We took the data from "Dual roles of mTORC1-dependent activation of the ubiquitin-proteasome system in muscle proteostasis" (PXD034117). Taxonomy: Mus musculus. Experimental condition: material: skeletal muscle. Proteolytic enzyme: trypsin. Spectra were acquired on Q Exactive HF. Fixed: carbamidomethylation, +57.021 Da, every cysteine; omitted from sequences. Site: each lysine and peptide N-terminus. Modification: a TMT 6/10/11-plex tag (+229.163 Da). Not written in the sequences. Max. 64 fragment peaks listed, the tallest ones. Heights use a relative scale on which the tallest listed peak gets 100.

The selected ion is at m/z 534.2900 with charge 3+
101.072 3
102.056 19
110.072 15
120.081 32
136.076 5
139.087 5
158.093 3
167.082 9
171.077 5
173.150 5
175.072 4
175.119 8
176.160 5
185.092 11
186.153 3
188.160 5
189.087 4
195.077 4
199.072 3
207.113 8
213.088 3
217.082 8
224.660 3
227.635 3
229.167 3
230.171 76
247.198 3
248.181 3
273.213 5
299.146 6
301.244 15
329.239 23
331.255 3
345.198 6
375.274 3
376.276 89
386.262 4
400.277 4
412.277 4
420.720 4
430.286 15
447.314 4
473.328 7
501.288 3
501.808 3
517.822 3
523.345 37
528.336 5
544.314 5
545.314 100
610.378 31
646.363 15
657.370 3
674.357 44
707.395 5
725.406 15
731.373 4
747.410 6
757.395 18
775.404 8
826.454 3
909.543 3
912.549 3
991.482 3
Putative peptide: VTDETTDSFK (99%)
Molecular formula: C64[13C]8H115N13[15N]2O25
Bonds covered: 9 of 9
From protein: Collagen alpha-1(XII) chain (Col12a1, Q60847)
Observed mass: 1599.848 Da
Order not fixed by the main ion series: none
Ion assignments:
545.314	b(3)
376.276	y(1)
230.171	cleaved tag
674.357	b(4)
523.345	y(2)
120.081	Imm-F
610.378	y(3)
329.239	b(1)
102.056	Imm-E
757.395	b(5)-H2O
430.286	b(2)
725.406	y(4)
301.244	a(1)
646.363	a(4)
775.404	b(5)
217.082	TD internal
747.410	a(5)
707.395	y(4)-H2O
189.087	TD-CO internal
412.277	b(2)-H2O
826.454	y(5)
991.482	b(7)
199.072	TD-H2O internal